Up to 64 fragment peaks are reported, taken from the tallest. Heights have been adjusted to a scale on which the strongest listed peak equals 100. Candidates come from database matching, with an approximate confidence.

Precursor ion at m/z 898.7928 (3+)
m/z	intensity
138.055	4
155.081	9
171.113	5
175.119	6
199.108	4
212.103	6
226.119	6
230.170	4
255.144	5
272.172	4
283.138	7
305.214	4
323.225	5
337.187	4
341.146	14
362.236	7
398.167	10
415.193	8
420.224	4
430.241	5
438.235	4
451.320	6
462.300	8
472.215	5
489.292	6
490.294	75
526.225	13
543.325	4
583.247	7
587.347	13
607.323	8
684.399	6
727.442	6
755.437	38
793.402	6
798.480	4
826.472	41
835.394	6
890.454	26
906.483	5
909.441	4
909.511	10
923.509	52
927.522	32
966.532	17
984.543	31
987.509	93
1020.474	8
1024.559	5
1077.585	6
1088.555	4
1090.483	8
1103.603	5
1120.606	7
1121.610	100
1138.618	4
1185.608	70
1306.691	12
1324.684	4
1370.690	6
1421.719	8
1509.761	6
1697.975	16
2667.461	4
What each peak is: 175.119 [y1]; 607.323 [y5]; 793.402 [y6]; 890.454 [y7]; 987.509 [y8]; 1088.555 [y9]; 1185.608 [y10]; 1370.690 [y12]; 362.236 [b1]; 490.294 [b2]; 587.347 [b3]; 684.399 [b4]; 755.437 [b5]; 826.472 [b6]; 927.522 [b7]; 984.543 [b8]; 1138.618 [b10]; 1324.684 [b12]; 1509.761 [b14]; 430.241 [y4-CH4SO]; 543.325 [y5-CH4SO]; 923.509 [y8-CH4SO]; 1024.559 [y9-CH4SO]; 1121.610 [y10-CH4SO]; 1306.691 [y12-CH4SO]; 1421.719 [y13-CH4SO]; 909.511 [b7-H2O]; 966.532 [b8-H2O]; 1120.606 [b10-H2O]; 462.300 [a2]; 727.442 [a5]; 798.480 [a6]; 155.081 [internal-GP]; 171.113 [internal-PT-CO]; 199.108 [internal-PT]; 212.103 [internal-GPG]; 226.119 [internal-QP]; 283.138 [internal-GQP]; 337.187 [internal-PPAA]; 341.146 [internal-PGAD]; 398.167 [internal-DGQP]; 438.235 [internal-PPAAT]; 526.225 [internal-PGADGQ]; 305.214 [cleaved tag]
Proposed peptides:
* [TMTpro]-GQPPAATGPGADGQPTPPWITM[Oxidation]AR [0.99]
Modified residues: a TMTpro tag on the N-terminus and oxidation on M22
Theoretical neutral mass: 2693.3556 Da
Bonds covered: 17 of 23
Measured neutral mass: 2693.357 Da
Residues the ladder does not order: P9-G10, A11-D12, G13-Q14, I20-A23

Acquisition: Material from Rattus norvegicus was analysed. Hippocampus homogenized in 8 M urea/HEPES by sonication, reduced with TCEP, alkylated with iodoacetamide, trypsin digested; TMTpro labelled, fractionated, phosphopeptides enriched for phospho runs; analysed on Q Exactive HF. Sample conditions: material: hippocampus; time: aged (70 weeks old at start); tmt mix: ethanol gavage and water gavage rats; fraction: 24. The peptides come from proteins digested with trypsin. The data come from Q Exactive HF.